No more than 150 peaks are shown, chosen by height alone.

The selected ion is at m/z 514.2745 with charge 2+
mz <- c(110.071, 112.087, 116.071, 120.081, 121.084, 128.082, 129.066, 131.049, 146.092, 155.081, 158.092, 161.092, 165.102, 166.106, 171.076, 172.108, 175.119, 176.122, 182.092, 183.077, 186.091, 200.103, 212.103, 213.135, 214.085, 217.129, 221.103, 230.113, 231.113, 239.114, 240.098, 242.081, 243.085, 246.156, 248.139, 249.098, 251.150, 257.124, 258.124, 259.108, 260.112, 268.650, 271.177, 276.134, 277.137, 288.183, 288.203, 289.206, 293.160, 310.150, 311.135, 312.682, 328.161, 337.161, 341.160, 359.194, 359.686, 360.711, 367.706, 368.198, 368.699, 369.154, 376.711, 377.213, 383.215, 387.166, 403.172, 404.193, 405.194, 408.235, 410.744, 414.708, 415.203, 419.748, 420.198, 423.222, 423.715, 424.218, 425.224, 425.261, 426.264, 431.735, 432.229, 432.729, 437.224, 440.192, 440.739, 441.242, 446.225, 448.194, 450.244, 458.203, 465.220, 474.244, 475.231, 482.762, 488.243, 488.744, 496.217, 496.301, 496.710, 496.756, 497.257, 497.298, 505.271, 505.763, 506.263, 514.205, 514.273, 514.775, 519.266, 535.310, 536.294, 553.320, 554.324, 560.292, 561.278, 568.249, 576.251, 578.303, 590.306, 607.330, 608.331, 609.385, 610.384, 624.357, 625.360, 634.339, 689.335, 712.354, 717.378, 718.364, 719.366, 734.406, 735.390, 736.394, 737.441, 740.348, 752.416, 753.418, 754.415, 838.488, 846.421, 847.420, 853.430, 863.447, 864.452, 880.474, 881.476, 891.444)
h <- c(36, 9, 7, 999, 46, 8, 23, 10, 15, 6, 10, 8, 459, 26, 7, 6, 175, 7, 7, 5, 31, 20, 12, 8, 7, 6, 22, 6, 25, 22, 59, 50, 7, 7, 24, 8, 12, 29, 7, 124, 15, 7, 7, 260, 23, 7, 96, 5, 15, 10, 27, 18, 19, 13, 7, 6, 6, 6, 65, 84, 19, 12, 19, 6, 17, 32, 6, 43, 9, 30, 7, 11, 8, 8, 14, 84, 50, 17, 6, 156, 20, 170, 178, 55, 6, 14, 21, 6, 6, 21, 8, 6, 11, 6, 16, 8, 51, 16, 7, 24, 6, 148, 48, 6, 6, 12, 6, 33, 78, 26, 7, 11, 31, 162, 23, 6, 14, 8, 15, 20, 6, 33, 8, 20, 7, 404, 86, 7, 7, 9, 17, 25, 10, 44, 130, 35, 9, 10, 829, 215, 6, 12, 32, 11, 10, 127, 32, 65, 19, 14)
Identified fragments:
175.119,y1 +R
288.203,y2 +L
425.261,y3 +H
553.320,y4 +Q
624.357,y5 +A
312.682,y5²⁺
752.416,y6 +Q
376.711,y6²⁺
880.474,y7 +Q
440.739,y7²⁺
276.134,b2 +FQ
404.193,b3 +Q
475.231,b4 +A
740.348,b6 +QH
853.430,b7 +L
158.092,y1-NH3
271.177,y2-NH3
408.235,y3-NH3
535.310,y4-H2O
536.294,y4-NH3
268.650,y4-NH3²⁺
607.330,y5-NH3
735.390,y6-NH3
368.198,y6-NH3²⁺
863.447,y7-NH3
432.229,y7-NH3²⁺
258.124,b2-H2O
259.108,b2-NH3
387.166,b3-NH3
458.203,b4-NH3
248.139,a2
712.354,a6
505.271,precursor-H2O²⁺
505.763,precursor-NH3²⁺
514.273,precursor²⁺
172.108,internal QA-CO
200.103,internal QA
251.150,internal HL
257.124,internal QQ
328.161,internal QQA
337.161,internal AQH
450.244,internal AQHL
465.220,internal QAQH
110.071,imm H
112.087,imm R-NH3
120.081,imm F
121.084,imm F iso1
176.122,y1 iso1
260.112,b2-NH3 iso1
277.137,b2 iso1
289.206,y2 iso1
368.699,y6-NH3²⁺ iso1
377.213,y6²⁺ iso1
405.194,b3 iso1
426.264,y3 iso1
432.729,y7-NH3²⁺ iso1
441.242,y7²⁺ iso1
506.263,precursor-NH3²⁺ iso1
514.775,precursor²⁺ iso1
554.324,y4 iso1
608.331,y5-NH3 iso1
625.360,y5 iso1
736.394,y6-NH3 iso1
753.418,y6 iso1
754.415,y6 iso2
864.452,y7-NH3 iso1
881.476,y7 iso1
Candidate peptides:
1. FQQAQHLR, near certain, 99%
PTMs: none; Calculated mass: 1026.5359 Da; Explained intensity: 71%; Backbone bonds with an ion: 7 of 7; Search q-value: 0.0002; Specificity: one end was not made by the enzyme

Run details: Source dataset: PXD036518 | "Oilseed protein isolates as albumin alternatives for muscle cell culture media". Sample conditions: organism: Brassica napus; material: rapeseed protein isolate; extract: alkaline extraction, acid precipitation, soluble at pH 7.2, ultrafiltration 3 kDa. Proteolytic enzyme: trypsin. The spectra come from Orbitrap Exploris 480, and fragmentation was by HCD.